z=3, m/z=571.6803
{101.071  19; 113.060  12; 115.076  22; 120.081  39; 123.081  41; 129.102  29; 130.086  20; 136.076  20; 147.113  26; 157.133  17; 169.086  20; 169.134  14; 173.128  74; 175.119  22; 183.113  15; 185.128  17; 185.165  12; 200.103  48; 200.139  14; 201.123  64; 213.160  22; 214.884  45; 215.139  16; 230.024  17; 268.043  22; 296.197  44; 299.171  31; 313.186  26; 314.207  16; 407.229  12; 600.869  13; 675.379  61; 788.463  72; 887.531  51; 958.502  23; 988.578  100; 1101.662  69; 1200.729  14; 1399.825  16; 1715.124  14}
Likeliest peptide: LSIAQVLTVISQK[Carbamidomethyl]QK (confidence 70%); else none of these (confidence 30%)
Measured neutral mass: 1712.019 Da
Interpreted peaks:
y8	988.578
a2	173.128
y6	788.463
y9	1101.662
b2	201.123
y5	675.379
y7	887.531
AQ internal	200.103
b3-18	296.197
AQV internal	299.171
y1-18	129.102
y1	147.113
IAQ internal	313.186
VL internal	213.160
y1-17	130.086
immonium Q	101.071
IA-28 internal	157.133
IA internal	185.128
y12	1399.825
b3	314.207
LT internal	215.139
b2-18	183.113
y10	1200.729
y10(2+)	600.869
VL-28 internal	185.165

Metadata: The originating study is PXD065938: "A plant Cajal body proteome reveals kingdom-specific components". The sample was taken from Nicotiana benthamiana. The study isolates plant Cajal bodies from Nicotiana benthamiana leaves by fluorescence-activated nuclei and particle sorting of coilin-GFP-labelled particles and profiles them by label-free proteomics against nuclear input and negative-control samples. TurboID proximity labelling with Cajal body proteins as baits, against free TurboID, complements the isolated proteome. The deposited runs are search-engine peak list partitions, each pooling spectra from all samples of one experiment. Sample conditions: material: leaf; extract: streptavidin-enriched biotinylated proteins; treatment: biotin labelling; method: Q Exactive HF, top7; pooled peak list. Protein digestion was performed with trypsin. Fragment m/z values are singly charged equivalents where a charge could be assigned, and as recorded otherwise.